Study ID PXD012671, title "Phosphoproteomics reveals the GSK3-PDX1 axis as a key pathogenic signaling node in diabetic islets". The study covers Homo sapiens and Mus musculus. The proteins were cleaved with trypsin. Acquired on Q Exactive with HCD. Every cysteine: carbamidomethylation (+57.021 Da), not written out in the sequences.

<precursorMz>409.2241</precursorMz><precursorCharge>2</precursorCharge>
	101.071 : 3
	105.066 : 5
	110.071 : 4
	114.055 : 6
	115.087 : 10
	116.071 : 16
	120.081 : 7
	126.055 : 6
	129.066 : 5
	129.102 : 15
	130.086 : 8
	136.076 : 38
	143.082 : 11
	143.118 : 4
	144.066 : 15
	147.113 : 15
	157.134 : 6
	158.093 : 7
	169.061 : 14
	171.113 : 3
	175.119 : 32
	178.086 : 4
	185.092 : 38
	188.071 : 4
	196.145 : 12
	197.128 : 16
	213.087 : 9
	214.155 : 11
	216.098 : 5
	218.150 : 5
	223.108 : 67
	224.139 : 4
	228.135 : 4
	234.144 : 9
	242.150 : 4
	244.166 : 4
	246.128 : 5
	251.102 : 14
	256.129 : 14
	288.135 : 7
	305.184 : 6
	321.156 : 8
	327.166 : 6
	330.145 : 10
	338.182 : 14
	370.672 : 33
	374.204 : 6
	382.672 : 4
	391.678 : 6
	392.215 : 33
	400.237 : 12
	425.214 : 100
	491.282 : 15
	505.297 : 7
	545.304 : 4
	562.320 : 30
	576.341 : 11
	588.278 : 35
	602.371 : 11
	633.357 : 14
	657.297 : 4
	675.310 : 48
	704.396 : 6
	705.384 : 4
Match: [Acetyl]-AAAAVSSAK
Probability: 99%
Monoisotopic mass: 816.4341 Da
Mass error: -0.6 ppm
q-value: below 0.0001
Protein match: 5-formyltetrahydrofolate cyclo-ligase (MTHFS, P49914)
Protein's organism: Homo sapiens
Neutral mass: 816.434 Da
Residues whose order the peaks leave open: none
Ion assignments: y1 147.113; y2 218.150; y3 305.184; y4 392.215; y5 491.282; y6 562.320; y7 633.357; y8 704.396; b1 114.055; b2 185.092; b3 256.129; b4 327.166; y1-H2O 129.102; y1-NH3 130.086; y4-H2O 374.204; a3 228.135; int. AAV 242.150